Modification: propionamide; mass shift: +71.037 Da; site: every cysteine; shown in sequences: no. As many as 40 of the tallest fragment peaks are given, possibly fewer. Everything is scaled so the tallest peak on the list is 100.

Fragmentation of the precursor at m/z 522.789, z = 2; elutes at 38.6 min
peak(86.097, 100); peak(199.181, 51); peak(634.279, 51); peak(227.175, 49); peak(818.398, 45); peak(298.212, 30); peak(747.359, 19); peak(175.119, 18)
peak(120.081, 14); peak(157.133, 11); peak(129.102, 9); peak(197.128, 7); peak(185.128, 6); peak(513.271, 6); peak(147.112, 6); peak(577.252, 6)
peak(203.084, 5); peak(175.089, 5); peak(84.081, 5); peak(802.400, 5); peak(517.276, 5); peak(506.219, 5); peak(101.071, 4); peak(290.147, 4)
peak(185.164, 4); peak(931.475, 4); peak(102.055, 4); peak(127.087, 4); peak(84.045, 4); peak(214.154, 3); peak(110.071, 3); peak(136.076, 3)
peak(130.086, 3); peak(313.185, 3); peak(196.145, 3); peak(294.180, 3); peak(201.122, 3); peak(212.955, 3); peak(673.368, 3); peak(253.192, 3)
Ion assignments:
- imm E-H2O, 84.05
- imm L/I, 86.10
- imm E, 102.06
- internal LA-CO, 157.13
- y1, 175.12
- internal LA, 185.13
- a2, 199.18
- b2, 227.18
- y2, 290.15
- b3, 298.21
- internal AIGA, 313.19
- y4, 506.22
- y5, 577.25
- y6, 634.28
- y7, 747.36
- y8, 818.40
- y9, 931.48
First choice: ILAIGASEDR (99%)
Chemical formula: C44H77N13O16; Cleavages seen: 8 of 9; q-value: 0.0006; Protein's organism: Bos taurus; Precursor neutral mass: 1043.563 Da; Stretches of unproven order: S7-E8

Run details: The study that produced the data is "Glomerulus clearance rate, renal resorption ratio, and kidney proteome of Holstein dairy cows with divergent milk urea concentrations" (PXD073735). Source species: Bos taurus. Experimental condition: strain: German Holstein; material: kidney cortex and medulla; medium: total mixed ration, 15% crude protein. Enzyme used for proteolysis: trypsin. The mass spectrometer was Q Exactive HF.